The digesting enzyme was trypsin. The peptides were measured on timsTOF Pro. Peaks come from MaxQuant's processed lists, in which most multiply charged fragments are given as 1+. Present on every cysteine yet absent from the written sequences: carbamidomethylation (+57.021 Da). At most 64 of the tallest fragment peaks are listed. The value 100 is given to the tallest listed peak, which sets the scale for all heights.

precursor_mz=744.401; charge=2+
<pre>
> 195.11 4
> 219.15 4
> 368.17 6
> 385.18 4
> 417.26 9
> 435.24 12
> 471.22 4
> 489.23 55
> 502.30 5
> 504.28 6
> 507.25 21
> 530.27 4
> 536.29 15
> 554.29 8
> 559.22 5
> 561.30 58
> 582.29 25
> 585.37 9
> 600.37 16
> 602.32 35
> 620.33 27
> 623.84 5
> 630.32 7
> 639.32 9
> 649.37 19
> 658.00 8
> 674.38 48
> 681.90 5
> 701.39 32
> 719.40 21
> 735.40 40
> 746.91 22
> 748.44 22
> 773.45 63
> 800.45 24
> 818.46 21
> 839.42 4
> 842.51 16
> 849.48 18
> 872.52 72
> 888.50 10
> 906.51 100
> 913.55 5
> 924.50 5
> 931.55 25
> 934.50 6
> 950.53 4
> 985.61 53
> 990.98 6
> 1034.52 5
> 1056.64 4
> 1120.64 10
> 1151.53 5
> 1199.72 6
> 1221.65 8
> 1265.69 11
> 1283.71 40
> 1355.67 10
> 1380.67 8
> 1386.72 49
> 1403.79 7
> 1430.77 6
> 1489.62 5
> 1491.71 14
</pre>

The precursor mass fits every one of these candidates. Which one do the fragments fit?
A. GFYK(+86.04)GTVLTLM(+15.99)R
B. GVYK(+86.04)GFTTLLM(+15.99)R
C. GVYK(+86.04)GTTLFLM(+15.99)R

The peptide is GFYK(+86.04)GTVLTLM(+15.99)R (A). Matched b and y ions stand at 12 for A, 4 for B and 2 for C.

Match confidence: fairly high
Annotated peaks: y(3) = 435.24 | y(4) = 536.29 | a(4) = 554.29 | b(4) = 582.29 | b(5) = 639.32 | y(5) = 649.37 | precursor-H2O 2+ = 735.40 | y(6) = 748.44 | b(7) = 839.42 | y(8)-CH4SO = 842.51 | y(7) = 849.48 | y(8)-H2O = 888.50 | y(8) = 906.51 | b(8)-H2O = 934.50 | y(9)-CH4SO = 1056.64 | y(9) = 1120.64 | y(10)-H2O = 1265.69 | y(10) = 1283.71 | y(11) = 1430.77